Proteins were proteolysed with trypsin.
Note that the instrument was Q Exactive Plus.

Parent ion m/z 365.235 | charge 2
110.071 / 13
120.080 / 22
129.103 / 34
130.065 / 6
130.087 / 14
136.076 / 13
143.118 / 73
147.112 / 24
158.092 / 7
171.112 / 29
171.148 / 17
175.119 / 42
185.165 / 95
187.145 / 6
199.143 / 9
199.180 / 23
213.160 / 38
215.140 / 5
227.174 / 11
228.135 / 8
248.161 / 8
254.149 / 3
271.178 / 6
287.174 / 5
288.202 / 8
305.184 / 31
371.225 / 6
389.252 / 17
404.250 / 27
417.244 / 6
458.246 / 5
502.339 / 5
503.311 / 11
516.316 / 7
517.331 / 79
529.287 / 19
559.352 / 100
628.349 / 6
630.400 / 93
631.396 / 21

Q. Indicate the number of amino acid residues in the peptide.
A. A total of 7 residues.

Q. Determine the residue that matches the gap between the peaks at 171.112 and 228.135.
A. The difference is 57.023, which corresponds to glycine (G), residue mass 57.021.

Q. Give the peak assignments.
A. 175.119 = y1; 288.202 = y2; 389.252 = y3; 502.339 = y4; 559.352 = y5; 630.400 = y6; 171.112 = b2; 228.135 = b3; 158.092 = y1-NH3; 271.178 = y2-NH3; 143.118 = a2; 187.145 = int(IT-CO); 215.140 = int(IT)

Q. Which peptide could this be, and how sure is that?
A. VAGITLR
Estimated probability: 0.99

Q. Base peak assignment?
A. m/z 559.352 is due to y5, that is, the last 5 residues (GITLR), charge 1+.

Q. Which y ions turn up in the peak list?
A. y1, y2, y3, y4, y5 and y6.